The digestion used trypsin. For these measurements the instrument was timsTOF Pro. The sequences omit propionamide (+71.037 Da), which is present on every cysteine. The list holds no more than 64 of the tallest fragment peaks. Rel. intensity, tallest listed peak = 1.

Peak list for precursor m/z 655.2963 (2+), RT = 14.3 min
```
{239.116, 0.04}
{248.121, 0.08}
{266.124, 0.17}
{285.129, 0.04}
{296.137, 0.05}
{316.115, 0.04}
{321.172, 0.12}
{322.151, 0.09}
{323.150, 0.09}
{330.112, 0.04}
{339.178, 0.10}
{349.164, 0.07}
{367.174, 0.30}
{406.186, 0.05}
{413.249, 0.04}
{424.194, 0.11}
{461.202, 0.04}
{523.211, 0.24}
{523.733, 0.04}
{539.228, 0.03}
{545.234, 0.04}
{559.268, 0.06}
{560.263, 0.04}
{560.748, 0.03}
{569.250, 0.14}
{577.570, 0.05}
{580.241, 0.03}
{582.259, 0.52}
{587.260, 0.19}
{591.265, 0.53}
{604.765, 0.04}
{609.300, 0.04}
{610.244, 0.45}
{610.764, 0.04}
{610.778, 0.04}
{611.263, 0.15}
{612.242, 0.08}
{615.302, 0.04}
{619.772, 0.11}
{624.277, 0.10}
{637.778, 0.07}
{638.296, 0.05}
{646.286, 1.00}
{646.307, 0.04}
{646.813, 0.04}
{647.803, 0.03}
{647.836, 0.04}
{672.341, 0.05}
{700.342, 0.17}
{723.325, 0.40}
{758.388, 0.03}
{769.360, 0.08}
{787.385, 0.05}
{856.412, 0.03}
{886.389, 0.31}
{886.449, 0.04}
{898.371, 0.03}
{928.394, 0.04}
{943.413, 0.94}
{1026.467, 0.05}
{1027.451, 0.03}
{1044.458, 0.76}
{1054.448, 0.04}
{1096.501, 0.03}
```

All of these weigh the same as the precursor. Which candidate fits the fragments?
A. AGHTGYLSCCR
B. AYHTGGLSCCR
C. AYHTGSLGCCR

Option A, AGHTGYLSCCR. Totals of matched b and y ions: 14 for A, 8 for B and 5 for C.

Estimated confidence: 99%
Labelled peaks: y2 349.164; y3 523.211; y4 610.244; y5 723.325; y6 886.389; y7 943.413; y8 1044.458; y9++ 591.265; y10++ 619.772; b3 266.124; b4 367.174; b5 424.194; b6 587.260; b7 700.342; y9-H2O++ 582.259; y10-H2O++ 610.764; y10-NH3++ 611.263; b5-H2O 406.186; b6-H2O 569.250; b6-H2O++ 285.129; b8-H2O 769.360; a4 339.178; precursor-H2O++ 646.286; internal-HT 239.116; internal-GHT 296.137